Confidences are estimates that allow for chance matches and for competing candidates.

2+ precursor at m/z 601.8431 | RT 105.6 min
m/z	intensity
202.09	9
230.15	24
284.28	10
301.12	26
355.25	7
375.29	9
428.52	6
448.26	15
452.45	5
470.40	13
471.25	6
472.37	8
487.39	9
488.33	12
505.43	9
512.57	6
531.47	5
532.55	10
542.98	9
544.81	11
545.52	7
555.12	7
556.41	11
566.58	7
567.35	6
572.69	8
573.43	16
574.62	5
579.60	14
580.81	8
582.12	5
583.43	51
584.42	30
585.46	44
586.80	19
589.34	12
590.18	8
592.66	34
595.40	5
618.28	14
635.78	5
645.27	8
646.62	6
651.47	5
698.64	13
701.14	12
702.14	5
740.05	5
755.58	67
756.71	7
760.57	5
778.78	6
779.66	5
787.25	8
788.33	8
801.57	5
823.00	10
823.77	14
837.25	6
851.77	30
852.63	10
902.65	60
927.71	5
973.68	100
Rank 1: (cam)-TAAFGIPLVEK, probability 65%; else another sequence or form, probability 35%
Ion assignments: {"a2": 202.09, "b2": 230.15, "b3": 301.12, "y3": 375.29, "b4": 448.26, "y4-18": 470.40, "y9^2 or b5-18": 487.39, "y4": 488.33, "b5": 505.43, "y5": 585.46, "prec-18^2": 592.66, "b6": 618.28, "y6": 698.64, "y7": 755.58, "y7 13C": 756.71, "y8": 902.65, "b9": 927.71, "y9": 973.68}

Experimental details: Material from Bacillus subtilis subsp. subtilis str. 168 was analysed. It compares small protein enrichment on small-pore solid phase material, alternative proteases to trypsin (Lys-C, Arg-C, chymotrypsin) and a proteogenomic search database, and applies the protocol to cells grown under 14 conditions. Sample conditions: strain: 168 trp+; material: cells; extract: trypsin digest; method: LTQ Orbitrap Elite, CID. The digestion used trypsin. Fragmentation = CID. Fragments were measured at unit resolution, so match them within 0.5 m/z.